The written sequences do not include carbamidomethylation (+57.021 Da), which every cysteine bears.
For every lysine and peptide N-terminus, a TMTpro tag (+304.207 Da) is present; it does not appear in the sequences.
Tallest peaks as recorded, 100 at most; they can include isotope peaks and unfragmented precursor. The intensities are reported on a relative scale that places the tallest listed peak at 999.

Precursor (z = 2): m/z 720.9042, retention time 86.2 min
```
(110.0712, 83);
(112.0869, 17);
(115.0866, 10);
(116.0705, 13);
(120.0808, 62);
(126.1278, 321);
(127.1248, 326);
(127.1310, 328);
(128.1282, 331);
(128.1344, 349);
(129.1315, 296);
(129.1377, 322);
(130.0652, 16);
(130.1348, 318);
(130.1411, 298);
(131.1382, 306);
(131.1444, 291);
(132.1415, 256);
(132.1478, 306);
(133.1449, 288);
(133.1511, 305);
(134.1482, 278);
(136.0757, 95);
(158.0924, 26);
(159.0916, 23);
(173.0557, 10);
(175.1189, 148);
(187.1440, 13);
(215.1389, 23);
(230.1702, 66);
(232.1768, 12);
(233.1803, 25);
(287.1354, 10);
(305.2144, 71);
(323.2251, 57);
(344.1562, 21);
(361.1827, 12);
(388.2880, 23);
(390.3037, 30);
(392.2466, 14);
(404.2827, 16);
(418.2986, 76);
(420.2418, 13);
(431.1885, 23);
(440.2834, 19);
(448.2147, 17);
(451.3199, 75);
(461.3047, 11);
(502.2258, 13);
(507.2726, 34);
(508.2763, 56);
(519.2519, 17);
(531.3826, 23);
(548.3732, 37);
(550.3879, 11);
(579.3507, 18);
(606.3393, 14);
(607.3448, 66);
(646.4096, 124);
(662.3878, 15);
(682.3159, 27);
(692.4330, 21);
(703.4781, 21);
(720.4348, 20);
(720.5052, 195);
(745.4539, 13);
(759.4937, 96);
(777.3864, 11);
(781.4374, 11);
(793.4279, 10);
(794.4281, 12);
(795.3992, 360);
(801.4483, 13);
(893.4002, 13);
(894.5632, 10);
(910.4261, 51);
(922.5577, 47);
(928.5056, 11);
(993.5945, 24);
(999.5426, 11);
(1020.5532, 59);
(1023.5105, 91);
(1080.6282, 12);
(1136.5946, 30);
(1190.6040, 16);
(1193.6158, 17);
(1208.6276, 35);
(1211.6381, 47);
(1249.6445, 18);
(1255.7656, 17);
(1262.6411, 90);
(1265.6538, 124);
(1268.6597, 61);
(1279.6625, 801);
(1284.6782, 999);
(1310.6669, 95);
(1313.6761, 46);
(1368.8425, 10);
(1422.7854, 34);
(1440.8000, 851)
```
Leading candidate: LLDLYASGER - confident, 99%
Chemical formula: C58[13C]7H106N14[15N]2O20; Error: -0.4 ppm; Intensity explained: 66%; Cleavages seen: 8 of 9; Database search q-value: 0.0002; Organism: Rattus norvegicus; Neutral mass: 1439.794 Da; Residues the ladder does not order: G8-E9
Marked peaks: 112.0869 immonium R-NH3; 126.1278 tag reporter; 127.1248 tag reporter; 127.1310 tag reporter; 128.1282 tag reporter; 128.1344 tag reporter; 129.1315 tag reporter; 129.1377 tag reporter; 130.1348 tag reporter; 130.1411 tag reporter; 131.1382 tag reporter; 131.1444 tag reporter; 132.1415 tag reporter; 132.1478 tag reporter; 133.1449 tag reporter; 133.1511 tag reporter; 134.1482 tag reporter; 136.0757 immonium Y; 158.0924 y_1-NH3; 175.1189 y_1; 287.1354 y_2-NH3; 305.2144 intact tag; 344.1562 y_3-NH3; 361.1827 y_3; 390.3037 a_1; 418.2986 b_1; 431.1885 y_4-NH3; 448.2147 y_4; 502.2258 y_5-NH3; 519.2519 y_5; 531.3826 b_2; 646.4096 b_3; 682.3159 y_6; 759.4937 b_4; 777.3864 y_7-H2O; 795.3992 y_7; 893.4002 y_8-NH3; 894.5632 a_5; 910.4261 y_8; 922.5577 b_5; 993.5945 b_6; 1023.5105 y_9; 1080.6282 b_7; 1440.8000 parent

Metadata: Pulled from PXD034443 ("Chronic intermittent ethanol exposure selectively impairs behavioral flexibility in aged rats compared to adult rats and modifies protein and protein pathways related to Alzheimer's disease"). The sample material stems from Rattus norvegicus. Sample details: material: hippocampus; time: young adult (8 weeks old at start); tmt mix: ethanol gavage and water gavage rats; fraction: 8. The digest was prepared with trypsin. MS used: Q Exactive HF.